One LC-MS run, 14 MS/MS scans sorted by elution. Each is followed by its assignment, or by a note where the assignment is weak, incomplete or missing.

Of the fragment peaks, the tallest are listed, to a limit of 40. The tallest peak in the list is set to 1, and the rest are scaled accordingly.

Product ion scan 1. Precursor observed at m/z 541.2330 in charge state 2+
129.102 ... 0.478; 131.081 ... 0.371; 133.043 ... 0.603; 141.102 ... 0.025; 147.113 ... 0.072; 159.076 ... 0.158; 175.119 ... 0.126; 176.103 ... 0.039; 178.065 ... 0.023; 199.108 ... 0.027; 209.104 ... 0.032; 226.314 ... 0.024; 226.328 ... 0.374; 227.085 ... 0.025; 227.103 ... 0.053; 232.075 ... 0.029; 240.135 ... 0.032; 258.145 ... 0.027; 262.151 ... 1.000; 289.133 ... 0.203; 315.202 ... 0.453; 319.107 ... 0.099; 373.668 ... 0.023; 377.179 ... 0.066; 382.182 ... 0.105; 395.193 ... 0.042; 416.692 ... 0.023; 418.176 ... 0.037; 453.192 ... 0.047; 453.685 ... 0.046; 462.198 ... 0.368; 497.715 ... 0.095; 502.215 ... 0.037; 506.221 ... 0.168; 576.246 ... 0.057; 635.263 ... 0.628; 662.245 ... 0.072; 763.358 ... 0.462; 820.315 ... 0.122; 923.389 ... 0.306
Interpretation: SAC[Carbamidomethyl]KEEDSR
Reliability: 99%
Alternatives: none close
Calculated monoisotopic mass: 1080.4506 Da
Intensity explained: 75%
Backbone bonds with an ion: 8 of 8
Neutral mass: 1080.451 Da
Ions assigned:
m/z 131.081: a2
m/z 133.043: imm. C(cam)
m/z 159.076: b2
m/z 175.119: y1
m/z 232.075: int(AC[Carbamidomethyl])
m/z 240.135: int(KE-H2O)
m/z 258.145: int(KE)
m/z 262.151: y2
m/z 289.133: int(C[Carbamidomethyl]K)
m/z 319.107: b3
m/z 373.668: y6-NH3 2+
m/z 377.179: y3
m/z 382.182: y6 2+
m/z 418.176: int(C[Carbamidomethyl]KE)
m/z 453.192: y7-H2O 2+
m/z 453.685: y7-NH3 2+
m/z 462.198: y7 2+
m/z 497.715: y8 2+
m/z 502.215: int(KEED)
m/z 506.221: y4
m/z 576.246: b5
m/z 635.263: y5
m/z 763.358: y6
m/z 820.315: b7
m/z 923.389: y7

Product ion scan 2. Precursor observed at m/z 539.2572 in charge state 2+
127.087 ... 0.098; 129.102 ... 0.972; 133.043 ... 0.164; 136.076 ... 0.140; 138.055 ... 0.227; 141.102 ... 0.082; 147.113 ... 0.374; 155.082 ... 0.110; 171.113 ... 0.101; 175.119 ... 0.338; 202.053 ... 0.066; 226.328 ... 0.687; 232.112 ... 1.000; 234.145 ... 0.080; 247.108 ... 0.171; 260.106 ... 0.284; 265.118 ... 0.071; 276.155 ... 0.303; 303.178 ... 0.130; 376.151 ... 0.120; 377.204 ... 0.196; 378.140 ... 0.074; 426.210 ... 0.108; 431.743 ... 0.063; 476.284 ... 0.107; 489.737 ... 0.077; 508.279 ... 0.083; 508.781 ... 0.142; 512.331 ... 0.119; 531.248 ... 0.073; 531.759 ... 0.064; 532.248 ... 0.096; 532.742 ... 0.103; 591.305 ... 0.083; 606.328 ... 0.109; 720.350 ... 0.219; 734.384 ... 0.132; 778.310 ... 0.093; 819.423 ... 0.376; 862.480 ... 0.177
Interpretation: KSPSEGTDEK
Reliability: 60%
Alternatives: none close
Neutral mass: 1076.500 Da
Ions assigned:
m/z 129.102: y1-H2O
m/z 147.113: y1
m/z 276.155: y2
m/z 531.248: y5-H2O

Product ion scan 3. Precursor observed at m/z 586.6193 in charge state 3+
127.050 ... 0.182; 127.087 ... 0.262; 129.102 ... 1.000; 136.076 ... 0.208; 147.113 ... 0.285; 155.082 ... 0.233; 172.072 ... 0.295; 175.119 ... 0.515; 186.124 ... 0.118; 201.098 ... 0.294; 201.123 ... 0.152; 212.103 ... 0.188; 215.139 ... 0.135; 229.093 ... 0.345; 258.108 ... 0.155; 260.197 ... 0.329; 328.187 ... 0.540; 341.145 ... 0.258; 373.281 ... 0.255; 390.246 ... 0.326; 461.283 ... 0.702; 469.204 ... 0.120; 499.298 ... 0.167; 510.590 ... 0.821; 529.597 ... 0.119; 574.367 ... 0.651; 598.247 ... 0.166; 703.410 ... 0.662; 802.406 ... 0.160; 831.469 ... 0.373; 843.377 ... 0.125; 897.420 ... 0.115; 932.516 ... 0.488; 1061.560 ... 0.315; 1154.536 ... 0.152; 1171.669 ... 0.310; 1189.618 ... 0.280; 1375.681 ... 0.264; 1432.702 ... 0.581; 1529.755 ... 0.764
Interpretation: GGGGPGGEQETQELASKR
Reliability: 99%
Alternatives: none close
Calculated monoisotopic mass: 1756.8340 Da
Intensity explained: 62%
Backbone bonds with an ion: 13 of 17
Neutral mass: 1756.836 Da
Ions assigned:
m/z 127.087: int(GP-CO)
m/z 155.082: int(GP)
m/z 172.072: b3
m/z 175.119: y1
m/z 201.098: a4
m/z 212.103: int(GGP)
m/z 229.093: b4
m/z 258.108: int(EQ)
m/z 341.145: int(PGGE)
m/z 390.246: y3
m/z 461.283: y4
m/z 469.204: int(PGGEQ)
m/z 529.597: y15 3+
m/z 574.367: y5
m/z 598.247: int(PGGEQE)
m/z 703.410: y6
m/z 831.469: y7
m/z 932.516: y8
m/z 1061.560: y9
m/z 1189.618: y10
m/z 1375.681: y12
m/z 1432.702: y13
m/z 1529.755: y14

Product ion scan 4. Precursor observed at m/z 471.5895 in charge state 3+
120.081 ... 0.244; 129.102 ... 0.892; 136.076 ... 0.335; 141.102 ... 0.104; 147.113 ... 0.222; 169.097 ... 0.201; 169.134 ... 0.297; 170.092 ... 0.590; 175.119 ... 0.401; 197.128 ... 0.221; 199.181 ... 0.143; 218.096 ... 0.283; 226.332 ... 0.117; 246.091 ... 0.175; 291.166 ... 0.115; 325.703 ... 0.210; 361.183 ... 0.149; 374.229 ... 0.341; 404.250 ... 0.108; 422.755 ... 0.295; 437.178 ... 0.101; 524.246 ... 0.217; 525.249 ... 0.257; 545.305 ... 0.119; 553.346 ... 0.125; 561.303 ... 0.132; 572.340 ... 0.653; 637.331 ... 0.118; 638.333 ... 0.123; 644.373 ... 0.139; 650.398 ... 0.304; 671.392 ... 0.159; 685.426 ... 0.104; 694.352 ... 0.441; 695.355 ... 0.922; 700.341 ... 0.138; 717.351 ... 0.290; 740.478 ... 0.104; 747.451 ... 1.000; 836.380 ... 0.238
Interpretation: KYPDSHLPALGSK
Reliability: 90%
Alternatives: none close
Calculated monoisotopic mass: 1411.7460 Da
Intensity explained: 23%
Backbone bonds with an ion: 6 of 12
Neutral mass: 1411.747 Da
Ions assigned:
m/z 129.102: y1-H2O
m/z 136.076: imm. Y
m/z 147.113: y1
m/z 291.166: y3
m/z 404.250: y4
m/z 561.303: y11 2+
m/z 572.340: y6
m/z 685.426: y7
Probable co-eluting peptide: NMGLYGER, 2+, precursor 470.22. Ions: y1 175.119, b2 246.091, y3 361.183, y4 524.246, y5 637.331, y6 694.352

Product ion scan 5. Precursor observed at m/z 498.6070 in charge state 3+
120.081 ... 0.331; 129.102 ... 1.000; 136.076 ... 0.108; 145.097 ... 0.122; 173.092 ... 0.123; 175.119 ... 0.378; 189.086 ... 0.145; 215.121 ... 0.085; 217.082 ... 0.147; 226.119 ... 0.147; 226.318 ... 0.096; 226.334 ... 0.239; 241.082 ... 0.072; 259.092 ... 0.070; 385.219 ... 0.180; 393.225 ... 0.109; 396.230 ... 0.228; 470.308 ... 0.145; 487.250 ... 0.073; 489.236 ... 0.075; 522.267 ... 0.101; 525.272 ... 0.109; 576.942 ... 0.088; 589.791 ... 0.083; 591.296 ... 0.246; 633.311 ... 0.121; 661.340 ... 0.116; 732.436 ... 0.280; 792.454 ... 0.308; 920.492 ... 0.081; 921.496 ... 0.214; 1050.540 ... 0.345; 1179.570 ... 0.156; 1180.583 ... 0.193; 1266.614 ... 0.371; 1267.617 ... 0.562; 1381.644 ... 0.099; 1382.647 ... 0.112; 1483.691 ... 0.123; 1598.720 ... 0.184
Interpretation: ATAAFSNVGTAISRK
Reliability: 60%
Alternatives: none close
Neutral mass: 1492.799 Da
Ions assigned:
m/z 120.081: imm. F
m/z 129.102: y1-H2O
m/z 145.097: a2
m/z 173.092: b2
m/z 226.119: b3-H2O
m/z 732.436: y7

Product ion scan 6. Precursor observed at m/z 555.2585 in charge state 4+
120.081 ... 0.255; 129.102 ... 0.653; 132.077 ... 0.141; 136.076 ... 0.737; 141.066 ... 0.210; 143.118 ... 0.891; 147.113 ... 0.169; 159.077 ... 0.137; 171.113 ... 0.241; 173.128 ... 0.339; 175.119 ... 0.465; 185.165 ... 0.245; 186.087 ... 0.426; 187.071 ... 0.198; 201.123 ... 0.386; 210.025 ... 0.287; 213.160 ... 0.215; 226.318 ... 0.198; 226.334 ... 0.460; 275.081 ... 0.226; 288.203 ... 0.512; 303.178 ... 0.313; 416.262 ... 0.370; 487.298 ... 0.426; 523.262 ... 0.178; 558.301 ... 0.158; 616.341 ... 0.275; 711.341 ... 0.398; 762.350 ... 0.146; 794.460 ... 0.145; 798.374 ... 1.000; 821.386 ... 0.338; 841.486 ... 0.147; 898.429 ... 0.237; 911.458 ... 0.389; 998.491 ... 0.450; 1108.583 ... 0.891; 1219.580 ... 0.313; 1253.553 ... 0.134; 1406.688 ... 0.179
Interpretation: NC[Carbamidomethyl]WGKIGGHGGEYGEEALQR
Reliability: 90%
Alternatives: none close
Calculated monoisotopic mass: 2217.0021 Da
Intensity explained: 28%
Backbone bonds with an ion: 7 of 19
Neutral mass: 2217.005 Da
Ions assigned:
m/z 136.076: imm. Y
m/z 175.119: y1
m/z 275.081: b2
m/z 303.178: y2
m/z 416.262: y3
m/z 487.298: y4
m/z 616.341: y5
m/z 798.374: b7-H2O
m/z 1253.553: b12

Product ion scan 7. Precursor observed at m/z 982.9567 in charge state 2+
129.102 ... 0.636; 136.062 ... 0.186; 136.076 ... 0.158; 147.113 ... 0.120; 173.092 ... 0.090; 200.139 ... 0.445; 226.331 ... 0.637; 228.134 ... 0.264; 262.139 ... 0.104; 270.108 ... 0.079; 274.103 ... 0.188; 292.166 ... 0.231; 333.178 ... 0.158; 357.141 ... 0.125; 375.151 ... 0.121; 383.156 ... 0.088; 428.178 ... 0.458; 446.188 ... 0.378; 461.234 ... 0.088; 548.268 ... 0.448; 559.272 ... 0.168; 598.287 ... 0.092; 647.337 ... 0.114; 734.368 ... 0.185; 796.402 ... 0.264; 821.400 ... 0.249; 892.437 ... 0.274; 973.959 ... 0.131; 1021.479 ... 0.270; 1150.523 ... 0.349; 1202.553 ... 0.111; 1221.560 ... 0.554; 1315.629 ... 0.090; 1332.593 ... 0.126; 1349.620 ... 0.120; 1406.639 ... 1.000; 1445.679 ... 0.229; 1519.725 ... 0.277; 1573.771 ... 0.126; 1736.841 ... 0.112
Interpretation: SGETALGQAEEASSVSQADK
Reliability: 99%
Alternatives: none close
Calculated monoisotopic mass: 1963.8971 Da
Intensity explained: 69%
Backbone bonds with an ion: 17 of 19
Neutral mass: 1963.899 Da
Ions assigned:
m/z 129.102: y1-H2O
m/z 147.113: y1
m/z 173.092: int(TA)
m/z 262.139: y2
m/z 274.103: b3
m/z 333.178: y3
m/z 357.141: b4-H2O
m/z 375.151: b4
m/z 428.178: b5-H2O
m/z 446.188: b5
m/z 461.234: y4
m/z 548.268: y5
m/z 559.272: b6
m/z 598.287: b7-H2O
m/z 647.337: y6
m/z 734.368: y7
m/z 821.400: y8
m/z 892.437: y9
m/z 973.959: p-H2O 2+
m/z 1021.479: y10
m/z 1150.523: y11
m/z 1221.560: y12
m/z 1332.593: y13-NH3
m/z 1349.620: y13
m/z 1406.639: y14
m/z 1519.725: y15

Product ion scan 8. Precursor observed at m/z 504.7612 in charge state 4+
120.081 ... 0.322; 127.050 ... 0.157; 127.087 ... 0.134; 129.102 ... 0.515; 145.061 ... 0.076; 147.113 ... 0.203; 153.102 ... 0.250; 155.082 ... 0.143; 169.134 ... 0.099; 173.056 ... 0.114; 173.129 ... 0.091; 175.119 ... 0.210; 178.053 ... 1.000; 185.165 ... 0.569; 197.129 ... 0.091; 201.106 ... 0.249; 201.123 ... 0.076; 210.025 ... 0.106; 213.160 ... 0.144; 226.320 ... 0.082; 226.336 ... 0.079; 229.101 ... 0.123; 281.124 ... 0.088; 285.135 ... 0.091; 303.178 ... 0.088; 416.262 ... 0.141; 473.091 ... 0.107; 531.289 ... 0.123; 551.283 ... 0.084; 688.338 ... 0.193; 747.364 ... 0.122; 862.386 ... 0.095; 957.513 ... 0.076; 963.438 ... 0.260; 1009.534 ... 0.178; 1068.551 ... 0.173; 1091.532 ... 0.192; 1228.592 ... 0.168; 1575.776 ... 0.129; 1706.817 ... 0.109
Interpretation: LVPMTVFHKTDSEDLQR
Reliability: 99%
Alternatives: none close
Calculated monoisotopic mass: 2015.0146 Da
Intensity explained: 40%
Backbone bonds with an ion: 13 of 16
Neutral mass: 2015.016 Da
Ions assigned:
m/z 120.081: imm. F
m/z 175.119: y1
m/z 185.165: a2
m/z 213.160: b2
m/z 303.178: y2
m/z 416.262: y3
m/z 531.289: y4
m/z 688.338: y11 2+
m/z 747.364: y6
m/z 862.386: y7
m/z 963.438: y8
m/z 1091.532: y9
m/z 1228.592: y10
m/z 1575.776: y13
m/z 1706.817: y14

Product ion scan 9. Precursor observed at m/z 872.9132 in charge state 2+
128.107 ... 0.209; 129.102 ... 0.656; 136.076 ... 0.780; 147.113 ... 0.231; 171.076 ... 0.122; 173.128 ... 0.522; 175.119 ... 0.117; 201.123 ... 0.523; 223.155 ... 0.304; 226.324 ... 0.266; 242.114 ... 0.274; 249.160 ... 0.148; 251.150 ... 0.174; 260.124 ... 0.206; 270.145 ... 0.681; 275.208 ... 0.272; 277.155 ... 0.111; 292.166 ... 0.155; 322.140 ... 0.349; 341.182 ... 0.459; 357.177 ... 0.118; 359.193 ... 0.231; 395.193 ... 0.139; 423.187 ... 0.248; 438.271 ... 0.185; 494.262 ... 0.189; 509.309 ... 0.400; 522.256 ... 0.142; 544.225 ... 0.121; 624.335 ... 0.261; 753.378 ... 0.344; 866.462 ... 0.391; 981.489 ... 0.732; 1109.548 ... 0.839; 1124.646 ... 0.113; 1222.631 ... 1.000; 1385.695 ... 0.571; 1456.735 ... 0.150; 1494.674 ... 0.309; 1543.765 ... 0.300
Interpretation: HITMDDLSTALEENR
Reliability: 60%
Alternatives: none close
Neutral mass: 1743.812 Da
Ions assigned:
m/z 175.119: y1
m/z 223.155: a2
m/z 251.150: b2
m/z 1494.674: y13
Probable co-eluting peptide: VTSAYLQDIEDAYKK, 2+, precursor 872.44. Ions: y1 147.113, b2 201.123, y2 275.208, b4 359.193, y3 438.271, y4 509.309, b5 522.256, y5 624.335, y6 753.378, y7 866.462, y8 981.489, y9 1109.548, y10 1222.631, y11 1385.695, y12 1456.735, y13 1543.765

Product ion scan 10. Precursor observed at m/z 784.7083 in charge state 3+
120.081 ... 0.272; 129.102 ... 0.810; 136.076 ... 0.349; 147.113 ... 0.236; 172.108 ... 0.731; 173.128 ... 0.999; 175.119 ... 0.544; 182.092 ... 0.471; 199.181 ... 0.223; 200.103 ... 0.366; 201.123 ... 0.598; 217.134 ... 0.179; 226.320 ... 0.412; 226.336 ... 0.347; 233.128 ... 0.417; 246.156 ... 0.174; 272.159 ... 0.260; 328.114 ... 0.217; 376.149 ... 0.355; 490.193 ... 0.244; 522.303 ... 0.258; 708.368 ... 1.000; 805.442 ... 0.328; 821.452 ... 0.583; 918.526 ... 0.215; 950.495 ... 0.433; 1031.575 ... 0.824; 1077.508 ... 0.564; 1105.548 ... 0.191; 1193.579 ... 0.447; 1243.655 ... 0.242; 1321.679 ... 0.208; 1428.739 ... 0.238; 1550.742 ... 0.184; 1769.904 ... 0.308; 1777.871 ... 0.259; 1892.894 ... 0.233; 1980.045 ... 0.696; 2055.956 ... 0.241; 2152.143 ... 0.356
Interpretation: QAPYDNLNDKDQELGEYLAR
Reliability: 99%
Alternatives: none close
Calculated monoisotopic mass: 2351.1030 Da
Intensity explained: 44%
Backbone bonds with an ion: 13 of 19
Neutral mass: 2351.103 Da
Ions assigned:
m/z 136.076: imm. Y
m/z 172.108: a2
m/z 175.119: y1
m/z 182.092: b2-H2O
m/z 200.103: b2
m/z 246.156: y2
m/z 376.149: int(PYD)
m/z 490.193: int(PYDN)
m/z 522.303: y4
m/z 708.368: y6
m/z 821.452: y7
m/z 950.495: y8
m/z 1193.579: y10
m/z 1321.679: y11
m/z 1550.742: y13
m/z 1777.871: y15
m/z 1892.894: y16
m/z 2055.956: y17

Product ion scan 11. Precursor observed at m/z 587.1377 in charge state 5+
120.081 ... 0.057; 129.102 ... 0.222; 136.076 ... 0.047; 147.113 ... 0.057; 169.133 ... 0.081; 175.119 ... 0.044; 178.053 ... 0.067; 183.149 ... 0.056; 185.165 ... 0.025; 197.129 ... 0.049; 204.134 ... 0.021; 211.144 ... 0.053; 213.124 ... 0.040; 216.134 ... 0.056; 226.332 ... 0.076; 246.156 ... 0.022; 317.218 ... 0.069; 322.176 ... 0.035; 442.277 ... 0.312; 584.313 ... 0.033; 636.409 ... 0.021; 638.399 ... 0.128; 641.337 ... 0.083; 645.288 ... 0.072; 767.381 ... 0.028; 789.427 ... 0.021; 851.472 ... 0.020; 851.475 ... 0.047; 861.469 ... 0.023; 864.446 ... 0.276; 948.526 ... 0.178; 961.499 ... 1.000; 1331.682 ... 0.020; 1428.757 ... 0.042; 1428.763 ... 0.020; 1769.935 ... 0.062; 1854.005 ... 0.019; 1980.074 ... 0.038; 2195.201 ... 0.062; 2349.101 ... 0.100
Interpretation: SKPIPIMPASPQKGHAVNLLDVPVPVAR
Reliability: 90%
Alternatives: none close
Calculated monoisotopic mass: 2930.6528 Da
Intensity explained: 18%
Backbone bonds with an ion: 8 of 27
Neutral mass: 2930.652 Da
Ions assigned:
m/z 175.119: y1
m/z 216.134: b2
m/z 246.156: y2
m/z 442.277: y4
m/z 636.409: b6
m/z 638.399: y6
m/z 1854.005: b18
m/z 2195.201: b21

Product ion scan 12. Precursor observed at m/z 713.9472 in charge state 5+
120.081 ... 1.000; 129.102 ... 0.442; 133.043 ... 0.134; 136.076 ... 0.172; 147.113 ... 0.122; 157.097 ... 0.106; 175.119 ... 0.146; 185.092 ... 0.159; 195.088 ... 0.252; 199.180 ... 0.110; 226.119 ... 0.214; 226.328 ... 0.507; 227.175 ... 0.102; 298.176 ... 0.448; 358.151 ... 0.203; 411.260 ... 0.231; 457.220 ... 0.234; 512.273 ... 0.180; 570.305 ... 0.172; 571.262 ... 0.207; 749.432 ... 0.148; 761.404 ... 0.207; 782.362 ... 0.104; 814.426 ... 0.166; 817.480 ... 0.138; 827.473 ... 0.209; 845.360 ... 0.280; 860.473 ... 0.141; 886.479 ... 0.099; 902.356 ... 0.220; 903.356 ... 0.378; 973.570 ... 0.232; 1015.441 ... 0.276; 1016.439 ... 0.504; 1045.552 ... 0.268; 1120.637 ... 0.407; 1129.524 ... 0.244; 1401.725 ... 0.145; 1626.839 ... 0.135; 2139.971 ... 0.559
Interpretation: GHYVLC[Carbamidomethyl]DFGSATNKFQNPQAEGVNAVEDEIKK
Reliability: 90%
Alternatives: none close
Calculated monoisotopic mass: 3564.6943 Da
Intensity explained: 39%
Backbone bonds with an ion: 11 of 31
Neutral mass: 3564.700 Da
Ions assigned:
m/z 120.081: imm. F
m/z 129.102: y1-H2O
m/z 133.043: imm. C(cam)
m/z 136.076: imm. Y
m/z 147.113: y1
m/z 195.088: b2
m/z 358.151: b3
m/z 457.220: b4
m/z 570.305: b5
m/z 761.404: y6
m/z 845.360: b7
m/z 860.473: y7
m/z 1045.552: y9
m/z 1401.725: y13
m/z 1626.839: y15

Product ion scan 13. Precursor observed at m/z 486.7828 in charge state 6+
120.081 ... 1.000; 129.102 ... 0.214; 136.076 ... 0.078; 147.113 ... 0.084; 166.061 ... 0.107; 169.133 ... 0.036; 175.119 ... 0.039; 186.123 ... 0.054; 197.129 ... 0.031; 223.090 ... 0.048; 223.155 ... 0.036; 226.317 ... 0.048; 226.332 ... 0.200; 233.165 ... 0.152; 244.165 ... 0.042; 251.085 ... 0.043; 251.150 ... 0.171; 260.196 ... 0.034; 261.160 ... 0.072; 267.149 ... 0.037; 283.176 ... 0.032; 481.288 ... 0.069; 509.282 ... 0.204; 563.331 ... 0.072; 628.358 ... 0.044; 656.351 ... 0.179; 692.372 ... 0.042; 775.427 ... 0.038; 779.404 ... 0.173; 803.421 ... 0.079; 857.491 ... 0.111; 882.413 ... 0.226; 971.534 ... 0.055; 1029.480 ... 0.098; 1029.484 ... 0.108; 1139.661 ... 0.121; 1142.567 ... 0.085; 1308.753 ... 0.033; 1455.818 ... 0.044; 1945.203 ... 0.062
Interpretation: IHPVDKLTIQGLKDFAPGKPLNC[Carbamidomethyl]IIK
Reliability: 60%
Alternatives: none close
Neutral mass: 2914.653 Da
Ions assigned:
m/z 120.081: imm. F
m/z 129.102: y1-H2O
m/z 147.113: y1
m/z 223.155: a2
m/z 251.150: b2
m/z 260.196: y2
m/z 283.176: int(PGK)
m/z 857.491: y7
m/z 1139.661: y10

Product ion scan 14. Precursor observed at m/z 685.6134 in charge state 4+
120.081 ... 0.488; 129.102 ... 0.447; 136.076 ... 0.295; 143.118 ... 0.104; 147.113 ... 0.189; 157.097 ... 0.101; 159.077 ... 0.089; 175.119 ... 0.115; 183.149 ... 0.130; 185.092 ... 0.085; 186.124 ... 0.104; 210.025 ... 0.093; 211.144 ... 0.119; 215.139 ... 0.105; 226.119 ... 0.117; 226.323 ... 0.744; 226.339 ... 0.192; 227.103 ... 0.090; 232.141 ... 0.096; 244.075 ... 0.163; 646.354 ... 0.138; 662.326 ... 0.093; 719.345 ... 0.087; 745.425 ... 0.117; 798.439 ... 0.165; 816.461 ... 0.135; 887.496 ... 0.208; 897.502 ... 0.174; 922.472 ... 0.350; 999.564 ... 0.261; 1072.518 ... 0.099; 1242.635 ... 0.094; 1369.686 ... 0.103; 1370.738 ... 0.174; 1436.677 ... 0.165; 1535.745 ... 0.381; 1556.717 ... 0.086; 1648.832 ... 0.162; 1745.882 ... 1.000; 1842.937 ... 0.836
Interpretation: NVDKVLEVPPIVYLRQEQEEEGR
Reliability: 90%
Alternatives: none close
Calculated monoisotopic mass: 2738.4239 Da
Intensity explained: 43%
Backbone bonds with an ion: 8 of 22
Neutral mass: 2738.424 Da
Ions assigned:
m/z 136.076: imm. Y
m/z 175.119: y1
m/z 183.149: int(PI-CO)
m/z 186.124: a2
m/z 211.144: int(PI)
m/z 232.141: y2
m/z 798.439: b7
m/z 897.502: b8
m/z 1436.677: y11
m/z 1535.745: y12
m/z 1648.832: y13
m/z 1745.882: y14
m/z 1842.937: y15

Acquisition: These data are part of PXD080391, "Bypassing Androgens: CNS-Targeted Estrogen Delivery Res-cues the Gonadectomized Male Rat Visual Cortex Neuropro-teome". Organism(s): Rattus norvegicus. Recorded for this sample: strain: Brown Norway; material: visual cortex. The proteins had been digested by trypsin. Data acquired on Orbitrap Exploris 480.